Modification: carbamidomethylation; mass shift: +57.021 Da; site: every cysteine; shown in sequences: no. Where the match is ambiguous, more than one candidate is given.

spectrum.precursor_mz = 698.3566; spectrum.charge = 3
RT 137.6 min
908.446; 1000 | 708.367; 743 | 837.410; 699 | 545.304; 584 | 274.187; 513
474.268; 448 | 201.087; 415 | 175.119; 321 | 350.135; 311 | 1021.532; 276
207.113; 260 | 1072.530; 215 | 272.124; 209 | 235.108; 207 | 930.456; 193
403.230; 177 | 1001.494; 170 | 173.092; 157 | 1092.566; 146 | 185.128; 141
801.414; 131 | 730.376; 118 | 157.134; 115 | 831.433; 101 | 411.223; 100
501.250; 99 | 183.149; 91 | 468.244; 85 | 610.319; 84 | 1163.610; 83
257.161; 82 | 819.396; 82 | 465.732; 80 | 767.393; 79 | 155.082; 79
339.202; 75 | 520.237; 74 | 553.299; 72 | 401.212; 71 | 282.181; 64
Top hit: YADLGPLAEAAIAEYAAEVR (prob. 0.99)
PTMs: none; Elemental formula: C94H145N23O31; Calculated mass: 2092.0477 Da; Mass error: +0.1 ppm; Explained intensity: 92%; Backbone bonds with an ion: 16 of 19; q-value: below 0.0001; Source protein: 3-methyl-2-oxobutanoate hydroxymethyltransferase (panB, Q5LWP5); Protein positions: 238-257; Neutral mass: 2092.048 Da; Order not shown by the fragments: Y1-A2, L4-G5, P6-L7
Interpreted peaks: 175.12 is y1, 274.19 is y2, 403.23 is y3, 474.27 is y4, 545.30 is y5, 708.37 is y6, 837.41 is y7, 908.45 is y8, 1021.53 is y9, 1092.57 is y10, 1163.61 is y11, 235.11 is b2, 350.14 is b3, 520.24 is b5, 730.38 is b7, 801.41 is b8, 930.46 is b9, 1001.49 is b10, 1072.53 is b11, 257.16 is y2-NH3, 819.40 is y7-H2O, 207.11 is a2, 155.08 is internal GP, 157.13 is internal LA-CO, 173.09 is internal AE-CO, 185.13 is internal LA, 201.09 is internal AE, 272.12 is internal AEA, 282.18 is internal PLA, 339.20 is internal GPLA, 411.22 is internal PLAE, 553.30 is internal PLAEAA

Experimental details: Species in the dataset: Alteromonas macleodii and Ruegeria pomeroyi DSS-3. Sample conditions: strain: DSS-3; material: cells; medium: acetate. The proteins had been digested by trypsin. Spectra were acquired on Orbitrap Fusion.